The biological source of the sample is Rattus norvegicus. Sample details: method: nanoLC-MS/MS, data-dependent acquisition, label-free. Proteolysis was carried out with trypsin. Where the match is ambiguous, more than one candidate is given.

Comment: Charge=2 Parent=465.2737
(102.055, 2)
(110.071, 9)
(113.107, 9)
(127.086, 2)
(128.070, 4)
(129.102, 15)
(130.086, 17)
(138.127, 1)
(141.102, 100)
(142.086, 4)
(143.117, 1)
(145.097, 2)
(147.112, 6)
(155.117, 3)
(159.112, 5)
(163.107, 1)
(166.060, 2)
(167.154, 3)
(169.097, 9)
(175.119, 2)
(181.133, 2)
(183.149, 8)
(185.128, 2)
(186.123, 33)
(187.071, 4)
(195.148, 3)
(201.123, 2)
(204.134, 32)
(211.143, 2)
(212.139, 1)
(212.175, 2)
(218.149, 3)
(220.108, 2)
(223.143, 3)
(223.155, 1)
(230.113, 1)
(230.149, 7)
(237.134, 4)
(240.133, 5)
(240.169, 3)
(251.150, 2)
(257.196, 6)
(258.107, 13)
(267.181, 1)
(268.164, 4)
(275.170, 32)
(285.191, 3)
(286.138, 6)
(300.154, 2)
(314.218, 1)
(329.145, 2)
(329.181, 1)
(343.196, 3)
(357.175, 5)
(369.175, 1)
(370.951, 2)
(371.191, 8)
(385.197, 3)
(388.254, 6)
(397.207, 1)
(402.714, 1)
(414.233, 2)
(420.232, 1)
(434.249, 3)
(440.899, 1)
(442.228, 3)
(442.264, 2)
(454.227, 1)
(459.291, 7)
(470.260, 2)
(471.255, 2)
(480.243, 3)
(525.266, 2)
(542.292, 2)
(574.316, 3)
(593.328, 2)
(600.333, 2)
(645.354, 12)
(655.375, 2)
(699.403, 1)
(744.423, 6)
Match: (+57.02)-KVQELQK, likely / K(+57.02)VQELQK, unlikely
Localization is not certain.
Precursor neutral mass: 928.533 Da
What each peak is, taking the likeliest candidate:
ion	m/z
imm(E)	102.055
y1-H2O	129.102
y1-NH3	130.086
y1	147.112
b1	186.123
a2	257.196
b2-H2O	267.181
b2-NH3	268.164
y2	275.170
b2	285.191
internal-VQE	357.175
internal-QEL	371.191
y3	388.254
internal-VQEL	470.260
b4-NH3	525.266
b4	542.292
y5	645.354
b5	655.375
y6	744.423